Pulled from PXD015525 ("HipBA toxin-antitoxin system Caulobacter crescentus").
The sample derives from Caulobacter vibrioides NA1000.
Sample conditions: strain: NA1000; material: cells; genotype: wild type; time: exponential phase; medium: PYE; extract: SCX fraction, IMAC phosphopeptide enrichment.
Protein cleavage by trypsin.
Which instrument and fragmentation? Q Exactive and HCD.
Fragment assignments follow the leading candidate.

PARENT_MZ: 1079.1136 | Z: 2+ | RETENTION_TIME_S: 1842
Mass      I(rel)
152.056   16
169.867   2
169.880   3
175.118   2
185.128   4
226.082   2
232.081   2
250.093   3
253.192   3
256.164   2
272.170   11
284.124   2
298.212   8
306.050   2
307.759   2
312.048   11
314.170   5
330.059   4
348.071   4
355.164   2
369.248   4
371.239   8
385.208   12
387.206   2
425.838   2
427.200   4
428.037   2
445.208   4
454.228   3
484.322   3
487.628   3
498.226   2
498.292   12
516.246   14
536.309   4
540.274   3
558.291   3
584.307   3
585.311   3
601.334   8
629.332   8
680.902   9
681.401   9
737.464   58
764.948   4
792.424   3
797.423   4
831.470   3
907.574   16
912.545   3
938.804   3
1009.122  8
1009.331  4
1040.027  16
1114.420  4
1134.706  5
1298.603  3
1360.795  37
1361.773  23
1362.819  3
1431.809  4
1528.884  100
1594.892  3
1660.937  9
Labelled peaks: 1528.884 y16+ | 737.464 y7+ | 1360.795 y14+ | 907.574 y9+ | 498.292 b5+ | 385.208 internal ALAE | 272.170 y2+ | 681.401 y14++ isotope | 680.902 y14++ | 629.332 b6+ | 371.239 y3+ | 298.212 b3+ | 601.334 a6+ | 314.170 internal LAE | 1134.706 y12+ | 445.208 internal LAEM | 797.423 b8+ | 1431.809 y15+ | 185.128 b2+ | 764.948 y16++ | 369.248 b4+ | 454.228 internal PEGAV | 484.322 y4+ | 284.124 internal PEG | 256.164 internal ALA | 175.118 y1+
Top hit: LALAEMPAPEGAVGIPGVIVPR (very strong)
PTMs: none | Formula: C98H165N25O27S | Calculated mass: 2156.2027 Da | Error: +4.6 ppm | Explained intensity: 64% | From protein: Beta sliding clamp (dnaN, B8GXP6) | Residues: 182-203 | Neutral mass: 2156.213 Da